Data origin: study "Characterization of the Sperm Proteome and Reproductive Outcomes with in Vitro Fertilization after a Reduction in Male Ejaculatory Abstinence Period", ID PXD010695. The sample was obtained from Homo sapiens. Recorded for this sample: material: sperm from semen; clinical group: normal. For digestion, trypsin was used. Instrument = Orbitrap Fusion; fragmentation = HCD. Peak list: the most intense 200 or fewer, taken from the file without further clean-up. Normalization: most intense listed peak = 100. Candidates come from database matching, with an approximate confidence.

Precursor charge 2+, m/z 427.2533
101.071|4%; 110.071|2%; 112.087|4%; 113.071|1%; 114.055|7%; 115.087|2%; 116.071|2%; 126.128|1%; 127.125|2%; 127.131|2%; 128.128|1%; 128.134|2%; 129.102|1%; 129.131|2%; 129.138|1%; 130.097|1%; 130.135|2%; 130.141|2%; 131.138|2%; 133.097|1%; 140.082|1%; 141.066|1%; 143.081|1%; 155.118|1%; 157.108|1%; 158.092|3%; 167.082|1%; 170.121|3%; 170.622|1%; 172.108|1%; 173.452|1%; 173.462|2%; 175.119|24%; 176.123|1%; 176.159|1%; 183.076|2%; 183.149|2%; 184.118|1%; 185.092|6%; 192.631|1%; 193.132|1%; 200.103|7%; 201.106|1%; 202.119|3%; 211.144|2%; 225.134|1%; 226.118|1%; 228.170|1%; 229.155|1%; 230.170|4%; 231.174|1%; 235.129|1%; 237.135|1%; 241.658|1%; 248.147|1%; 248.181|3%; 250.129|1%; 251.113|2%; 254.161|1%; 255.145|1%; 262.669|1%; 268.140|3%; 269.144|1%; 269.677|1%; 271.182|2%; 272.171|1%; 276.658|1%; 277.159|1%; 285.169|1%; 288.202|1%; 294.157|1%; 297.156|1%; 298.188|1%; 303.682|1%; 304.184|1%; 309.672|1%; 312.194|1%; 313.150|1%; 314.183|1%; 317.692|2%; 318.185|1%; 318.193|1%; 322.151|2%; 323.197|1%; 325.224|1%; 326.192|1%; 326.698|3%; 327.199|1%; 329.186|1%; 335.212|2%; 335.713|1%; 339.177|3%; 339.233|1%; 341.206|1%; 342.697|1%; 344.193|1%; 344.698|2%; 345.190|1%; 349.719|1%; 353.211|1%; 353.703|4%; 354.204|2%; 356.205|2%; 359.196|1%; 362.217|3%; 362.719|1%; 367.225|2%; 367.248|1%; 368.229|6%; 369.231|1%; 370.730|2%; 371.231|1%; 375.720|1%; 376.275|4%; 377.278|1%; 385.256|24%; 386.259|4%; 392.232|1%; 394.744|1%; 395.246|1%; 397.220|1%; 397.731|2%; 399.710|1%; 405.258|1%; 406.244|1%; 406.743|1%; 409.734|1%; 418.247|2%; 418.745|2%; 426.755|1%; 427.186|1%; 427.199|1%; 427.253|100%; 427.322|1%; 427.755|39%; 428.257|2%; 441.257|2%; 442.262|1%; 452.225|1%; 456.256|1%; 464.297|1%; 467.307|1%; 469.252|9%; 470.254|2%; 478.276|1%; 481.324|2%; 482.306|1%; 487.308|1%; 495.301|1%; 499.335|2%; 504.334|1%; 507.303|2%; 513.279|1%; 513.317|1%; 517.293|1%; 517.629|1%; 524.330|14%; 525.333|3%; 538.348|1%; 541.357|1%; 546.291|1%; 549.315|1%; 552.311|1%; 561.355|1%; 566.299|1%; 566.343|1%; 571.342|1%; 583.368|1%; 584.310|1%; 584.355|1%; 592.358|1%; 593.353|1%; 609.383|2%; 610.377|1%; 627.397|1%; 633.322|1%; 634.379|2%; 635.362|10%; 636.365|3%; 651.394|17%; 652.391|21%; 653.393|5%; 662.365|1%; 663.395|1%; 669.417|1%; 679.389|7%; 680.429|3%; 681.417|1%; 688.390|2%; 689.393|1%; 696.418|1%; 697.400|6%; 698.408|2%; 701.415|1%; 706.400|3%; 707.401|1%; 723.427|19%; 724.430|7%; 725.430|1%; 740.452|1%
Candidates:
* [Acetyl]-AAQRPLR, probability 0.99
Theoretical neutral mass: 852.4930 Da | Error: -1.1 ppm | Matched intensity: 72% | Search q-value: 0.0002 | Source protein: Esterase OVCA2 (OVCA2, Q8WZ82) | Protein's organism: Homo sapiens
Explained peaks: 101.071 is Imm-Q, 112.087 is Imm-R-NH3, 114.055 is b1, 126.128 is reporter, 127.125 is reporter, 127.131 is reporter, 128.128 is reporter, 128.134 is reporter, 129.131 is reporter, 129.138 is reporter, 130.135 is reporter, 130.141 is reporter, 131.138 is reporter, 157.108 is y1-H2O, 158.092 is y1-NH3, 167.082 is b2-H2O, 172.108 is internal-AQ-CO, 175.119 is y1, 176.123 is y1 13C, 183.149 is internal-PL-CO, 185.092 is b2, 200.103 is internal-AQ, 201.106 is internal-AQ 13C, 211.144 is internal-PL, 235.129 is b4++, 254.161 is internal-RP, 262.669 is y4-NH3++, 271.182 is y4++, 285.169 is internal-QR, 288.202 is y2, 313.150 is b3, 326.698 is y5-NH3++, 327.199 is y5-NH3++ 13C, 335.212 is y5++, 335.713 is y5++ 13C, 356.205 is internal-AQR, 362.217 is y6-NH3++, 362.719 is y6-NH3++ 13C, 367.248 is y3-H2O, 368.229 is y3-NH3, 369.231 is y3-NH3 13C, 370.730 is y6++, 371.231 is y6++ 13C, 385.256 is y3, 386.259 is y3 13C, 418.247 is p-H2O++, 418.745 is p-H2O++ 13C, 427.253 is p++, 427.755 is p++ 13C, 428.257 is p++ 13C2, 441.257 is a4, 442.262 is a4 13C, 452.225 is b4-NH3, 469.252 is b4, 470.254 is b4 13C, 495.301 is internal-QRPL, 524.330 is y4-NH3, 525.333 is y4-NH3 13C, 541.357 is y4, 566.299 is b5, 651.394 is a6, 652.391 is y5-NH3, 653.393 is y5-NH3 13C, 662.365 is b6-NH3, 669.417 is y5, 679.389 is b6, 723.427 is y6-NH3, 724.430 is y6-NH3 13C, 725.430 is y6-NH3 13C2, 740.452 is y6